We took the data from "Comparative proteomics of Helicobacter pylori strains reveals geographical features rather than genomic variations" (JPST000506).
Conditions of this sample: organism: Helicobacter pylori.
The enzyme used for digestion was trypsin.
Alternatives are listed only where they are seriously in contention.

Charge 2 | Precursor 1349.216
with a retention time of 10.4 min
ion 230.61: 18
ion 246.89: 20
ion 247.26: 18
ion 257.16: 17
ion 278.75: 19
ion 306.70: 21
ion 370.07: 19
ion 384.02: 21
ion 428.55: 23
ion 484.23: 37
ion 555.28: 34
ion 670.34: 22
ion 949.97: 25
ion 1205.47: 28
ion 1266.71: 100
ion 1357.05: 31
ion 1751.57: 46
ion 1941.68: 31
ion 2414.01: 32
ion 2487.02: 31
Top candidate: (pyro)-QVSSVALNPFELYPQNLVNLNVQK (confidence 60%)
Fragment annotation:
ion 230.61: 18 (unknown)
ion 246.89: 20 (unknown)
ion 247.26: 18 (unknown)
ion 257.16: 17 (y(2)-H2O)
ion 278.75: 19 (unknown)
ion 306.70: 21 (unknown)
ion 370.07: 19 (unknown)
ion 384.02: 21 (unknown)
ion 428.55: 23 (unknown)
ion 484.23: 37 (b(5))
ion 555.28: 34 (b(6))
ion 670.34: 22 (unknown)
ion 949.97: 25 (unknown)
ion 1205.47: 28 (unknown)
ion 1266.71: 100 (y(11))
ion 1357.05: 31 (unknown)
ion 1751.57: 46 (unknown)
ion 1941.68: 31 (unknown)
ion 2414.01: 32 (unknown)
ion 2487.02: 31 (unknown)